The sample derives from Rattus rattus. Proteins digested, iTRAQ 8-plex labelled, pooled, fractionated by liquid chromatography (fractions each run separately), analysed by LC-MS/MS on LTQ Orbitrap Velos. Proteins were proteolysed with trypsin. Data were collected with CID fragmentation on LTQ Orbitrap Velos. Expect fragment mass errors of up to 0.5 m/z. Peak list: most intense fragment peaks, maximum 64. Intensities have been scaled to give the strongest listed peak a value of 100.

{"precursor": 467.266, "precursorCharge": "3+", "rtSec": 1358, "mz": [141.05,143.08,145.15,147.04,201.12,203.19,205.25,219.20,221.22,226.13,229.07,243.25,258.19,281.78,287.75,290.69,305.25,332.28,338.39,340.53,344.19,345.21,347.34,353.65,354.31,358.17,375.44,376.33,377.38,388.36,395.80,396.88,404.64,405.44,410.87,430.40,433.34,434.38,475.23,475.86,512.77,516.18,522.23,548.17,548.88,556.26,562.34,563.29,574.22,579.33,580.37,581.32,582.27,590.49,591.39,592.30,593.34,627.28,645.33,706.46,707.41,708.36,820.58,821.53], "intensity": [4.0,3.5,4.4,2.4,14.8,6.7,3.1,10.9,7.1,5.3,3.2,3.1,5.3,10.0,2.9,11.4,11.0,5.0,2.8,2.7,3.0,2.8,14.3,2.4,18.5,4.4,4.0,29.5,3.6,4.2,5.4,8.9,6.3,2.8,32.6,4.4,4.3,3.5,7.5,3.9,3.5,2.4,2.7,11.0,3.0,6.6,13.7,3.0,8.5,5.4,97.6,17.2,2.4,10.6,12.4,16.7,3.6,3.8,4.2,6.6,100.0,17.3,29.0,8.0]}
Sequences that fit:
1. (+304.21)-ASEDLEK(+304.21) (low)
2. (+304.21)-ASEDIEK(+304.21) (low)
The sequence fits with Ile and with Leu.
Peak identities (best match): y2 2+ = 290.69, y3 2+ = 347.34, b4 2+ = 354.31, b1 = 376.33, b1 isotope = 377.38, b5 2+ = 410.87, y1-H2O = 433.34, y2-H2O = 562.34, y2-H2O isotope = 563.29, y2 = 580.37, y2 isotope = 581.32, b3 = 592.30, b3 isotope = 593.34, b4 = 707.41, b4 isotope = 708.36, b5 = 820.58, b5 isotope = 821.53